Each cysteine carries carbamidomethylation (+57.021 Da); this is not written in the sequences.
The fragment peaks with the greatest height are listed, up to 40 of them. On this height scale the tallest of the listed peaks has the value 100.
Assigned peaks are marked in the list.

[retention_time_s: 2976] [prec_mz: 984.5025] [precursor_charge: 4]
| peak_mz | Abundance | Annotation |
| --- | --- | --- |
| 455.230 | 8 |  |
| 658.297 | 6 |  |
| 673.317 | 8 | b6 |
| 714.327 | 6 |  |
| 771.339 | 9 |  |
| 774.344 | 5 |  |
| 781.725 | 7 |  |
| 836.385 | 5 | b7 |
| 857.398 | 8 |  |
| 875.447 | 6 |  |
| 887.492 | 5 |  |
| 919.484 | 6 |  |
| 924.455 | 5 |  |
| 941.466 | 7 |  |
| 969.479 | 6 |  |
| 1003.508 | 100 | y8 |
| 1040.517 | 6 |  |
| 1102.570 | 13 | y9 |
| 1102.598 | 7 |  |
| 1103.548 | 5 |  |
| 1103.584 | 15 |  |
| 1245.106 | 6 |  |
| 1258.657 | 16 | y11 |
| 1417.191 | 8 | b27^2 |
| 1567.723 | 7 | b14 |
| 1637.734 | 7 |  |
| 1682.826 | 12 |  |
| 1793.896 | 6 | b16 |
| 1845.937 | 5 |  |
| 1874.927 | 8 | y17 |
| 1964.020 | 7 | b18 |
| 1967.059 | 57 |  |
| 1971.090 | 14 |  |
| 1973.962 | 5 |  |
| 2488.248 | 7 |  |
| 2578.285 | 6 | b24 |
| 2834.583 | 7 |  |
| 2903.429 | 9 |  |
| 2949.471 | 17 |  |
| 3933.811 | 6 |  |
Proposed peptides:
- SENTLQYASTNEKTLIVAPQTAGCVGVVPMQCLQVK [90%]
Modified residues: only the fixed ones; Formula: C168H280N46O56S3; Precursor mass error: +4.3 ppm; Backbone bonds with an ion: 10 of 35; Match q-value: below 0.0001; Source protein: DUF4377 domain-containing protein (D1632_09285, A0A3M7LDV6); Neutral mass: 3933.981 Da

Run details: This one is from Chryseobacterium nematophagum. Sample details: material: culture supernatant (secreted proteins); genotype: wild type; time: overnight culture; extract: TCA precipitation. Digestion of the proteins employed trypsin. Acquisition was done on timsTOF HT.